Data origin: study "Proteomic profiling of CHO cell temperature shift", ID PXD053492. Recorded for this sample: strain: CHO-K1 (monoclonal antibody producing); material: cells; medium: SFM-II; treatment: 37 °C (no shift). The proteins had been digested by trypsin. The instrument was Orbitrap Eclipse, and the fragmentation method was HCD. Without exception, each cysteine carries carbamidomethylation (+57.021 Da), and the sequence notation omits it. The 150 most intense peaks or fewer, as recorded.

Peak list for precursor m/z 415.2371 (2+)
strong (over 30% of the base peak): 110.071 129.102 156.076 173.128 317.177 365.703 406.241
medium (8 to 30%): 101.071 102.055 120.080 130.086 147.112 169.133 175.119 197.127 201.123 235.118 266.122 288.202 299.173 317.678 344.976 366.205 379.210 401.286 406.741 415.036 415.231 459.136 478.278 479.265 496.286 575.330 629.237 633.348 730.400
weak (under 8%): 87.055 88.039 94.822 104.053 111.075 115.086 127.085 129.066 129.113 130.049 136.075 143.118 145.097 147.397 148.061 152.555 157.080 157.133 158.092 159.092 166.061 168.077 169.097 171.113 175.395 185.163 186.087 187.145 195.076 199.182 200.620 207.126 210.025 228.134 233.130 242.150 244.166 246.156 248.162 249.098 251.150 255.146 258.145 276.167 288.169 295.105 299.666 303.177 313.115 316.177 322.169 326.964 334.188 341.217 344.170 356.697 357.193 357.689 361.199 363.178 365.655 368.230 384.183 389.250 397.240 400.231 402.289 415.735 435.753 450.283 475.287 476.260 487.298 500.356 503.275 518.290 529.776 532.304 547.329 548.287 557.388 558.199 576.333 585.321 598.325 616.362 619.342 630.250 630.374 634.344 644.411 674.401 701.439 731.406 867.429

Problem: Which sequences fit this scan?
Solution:
1. VPHQLVH - 99%

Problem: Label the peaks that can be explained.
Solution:
m/z 156.076: y1
m/z 255.146: y2
m/z 368.230: y3
m/z 496.286: y4
m/z 633.348: y5
m/z 317.177: y5 2+
m/z 730.400: y6
m/z 365.703: y6 2+
m/z 197.127: b2
m/z 334.188: b3
m/z 575.330: b5
m/z 288.169: b5 2+
m/z 674.401: b6
m/z 478.278: y4-H2O
m/z 479.265: y4-NH3
m/z 357.193: y6-NH3 2+
m/z 316.177: b3-H2O
m/z 169.133: a2
m/z 207.126: int PH-CO
m/z 235.118: int PH
m/z 242.150: int QL
m/z 341.217: int QLV
m/z 363.178: int PHQ
m/z 379.210: int HQL
m/z 476.260: int PHQL
m/z 101.071: immonium Q
m/z 110.071: immonium H
m/z 111.075: immonium H iso1
m/z 157.080: y1 iso1
m/z 317.678: y5 2+ iso1
m/z 366.205: y6 2+ iso1
m/z 576.333: b5 iso1
m/z 731.406: y6 iso1

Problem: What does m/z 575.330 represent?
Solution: m/z 575.330 is assigned as b5, that is, the first 5 residues (VPHQL), charge 1+.

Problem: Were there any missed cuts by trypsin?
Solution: None were missed.

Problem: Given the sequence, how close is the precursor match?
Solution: Theoretical m/z = 415.2376, thus error = -1.2 ppm.